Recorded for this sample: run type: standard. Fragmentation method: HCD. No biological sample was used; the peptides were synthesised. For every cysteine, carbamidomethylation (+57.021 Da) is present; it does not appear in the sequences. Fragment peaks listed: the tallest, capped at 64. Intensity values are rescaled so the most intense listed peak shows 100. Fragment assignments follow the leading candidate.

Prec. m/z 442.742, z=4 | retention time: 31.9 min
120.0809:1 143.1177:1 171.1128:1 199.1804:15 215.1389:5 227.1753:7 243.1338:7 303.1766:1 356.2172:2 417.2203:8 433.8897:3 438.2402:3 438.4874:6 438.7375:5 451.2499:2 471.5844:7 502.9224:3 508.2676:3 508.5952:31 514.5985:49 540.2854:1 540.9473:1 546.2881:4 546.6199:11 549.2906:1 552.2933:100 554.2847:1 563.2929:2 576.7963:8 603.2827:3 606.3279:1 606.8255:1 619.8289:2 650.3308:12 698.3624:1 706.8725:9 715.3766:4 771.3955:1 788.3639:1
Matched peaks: 120.0809 = immonium F; 199.1804 = a2; 215.1389 = internal LE-28; 227.1753 = b2; 243.1338 = internal LE; 303.1766 = y2; 356.2172 = b3; 417.2203 = y3; 433.8897 = y11^3+; 438.2402 = precursor-18^4+; 438.4874 = precursor-17^4+; 438.7375 = precursor-17^4+ isotope; 451.2499 = b12^3+; 471.5844 = y12^3+; 508.2676 = y9^2+; 514.5985 = y13^3+; 552.2933 = y14^3+; 576.7963 = y10^2+; 603.2827 = y5; 650.3308 = y11^2+; 698.3624 = y12-17^2+; 706.8725 = y12^2+; 771.3955 = y13^2+; 788.3639 = y7
Proposed peptide: ILEIFHKVGQGENQR
Probability: 0.99
Formula: C78H126N24O23; Monoisotopic mass: 1766.9428 Da; Precursor neutral mass: 1766.939 Da; Stretches of unproven order: K7-V8, G9-Q10, G11-E12, Q14-R15